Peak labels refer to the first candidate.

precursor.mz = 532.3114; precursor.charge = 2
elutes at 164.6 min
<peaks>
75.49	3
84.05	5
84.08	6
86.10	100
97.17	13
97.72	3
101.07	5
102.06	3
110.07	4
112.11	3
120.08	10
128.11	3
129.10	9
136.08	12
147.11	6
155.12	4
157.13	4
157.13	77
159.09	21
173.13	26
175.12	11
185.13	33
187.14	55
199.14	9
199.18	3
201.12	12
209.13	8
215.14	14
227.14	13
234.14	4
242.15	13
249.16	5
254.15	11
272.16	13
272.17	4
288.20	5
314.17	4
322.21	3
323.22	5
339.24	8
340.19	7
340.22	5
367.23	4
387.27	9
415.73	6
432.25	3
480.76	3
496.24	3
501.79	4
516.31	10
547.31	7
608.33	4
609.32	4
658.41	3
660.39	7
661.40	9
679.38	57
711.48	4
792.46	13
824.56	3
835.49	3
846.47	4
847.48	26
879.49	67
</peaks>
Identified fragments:
y1: 175.12
y2: 288.20
y3: 387.27
y4: 516.31
y5: 679.38
y5^2: 340.19
y6: 792.46
y7: 879.49
b2: 185.13
b3: 272.16
b3-H2O: 254.15
b4-H2O: 367.23
a2: 157.13
LS-CO internal: 173.13
LS internal: 201.12
Imm-E-H2O: 84.05
Imm-L/I: 86.10
Imm-E: 102.06
Imm-Y: 136.08
Proposed peptide: ALSIYEVLR
Probability correct: 99%
Modified residues: none
Molecular formula: C49H82N12O14
Calculated mass: 1062.6073 Da
Precursor error: +0.8 ppm
Matched intensity: 58%
Bonds covered: 7 of 8
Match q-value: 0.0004
From protein: Nucleosome-remodeling factor subunit NURF301 (E(bx), Q9W0T1)
Location: 194-202
Species: Drosophila melanogaster
Precursor neutral mass: 1062.608 Da
Order not fixed by the main ion series: A1-L2

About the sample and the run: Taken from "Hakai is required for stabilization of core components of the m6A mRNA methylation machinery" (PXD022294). The sample was sourced from Drosophila melanogaster. Sample conditions: strain: S2R+; material: cells; genotype: control knockdown (lacZ dsRNA). Digest: trypsin. Which instrument and fragmentation? Q Exactive Plus and HCD.